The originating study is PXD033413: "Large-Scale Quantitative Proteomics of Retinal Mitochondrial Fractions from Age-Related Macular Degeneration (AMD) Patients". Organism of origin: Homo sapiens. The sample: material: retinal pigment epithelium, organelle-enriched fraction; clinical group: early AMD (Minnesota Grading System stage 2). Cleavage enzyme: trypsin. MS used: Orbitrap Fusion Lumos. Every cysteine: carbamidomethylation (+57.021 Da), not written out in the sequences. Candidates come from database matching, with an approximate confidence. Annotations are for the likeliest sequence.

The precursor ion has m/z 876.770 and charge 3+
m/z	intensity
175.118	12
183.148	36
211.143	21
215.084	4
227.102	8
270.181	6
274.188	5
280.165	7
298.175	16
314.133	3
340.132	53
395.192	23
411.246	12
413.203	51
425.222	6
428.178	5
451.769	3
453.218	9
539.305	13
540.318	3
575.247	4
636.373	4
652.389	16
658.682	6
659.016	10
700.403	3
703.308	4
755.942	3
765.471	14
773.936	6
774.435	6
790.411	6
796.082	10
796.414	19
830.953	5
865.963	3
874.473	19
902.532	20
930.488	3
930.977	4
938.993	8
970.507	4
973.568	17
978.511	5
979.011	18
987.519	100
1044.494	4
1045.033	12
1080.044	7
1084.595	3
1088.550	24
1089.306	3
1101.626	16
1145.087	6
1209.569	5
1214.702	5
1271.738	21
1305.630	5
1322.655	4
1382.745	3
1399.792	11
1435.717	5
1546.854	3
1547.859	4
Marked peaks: nothing assigned
Sequence: unidentified
Precursor neutral mass: 2627.288 Da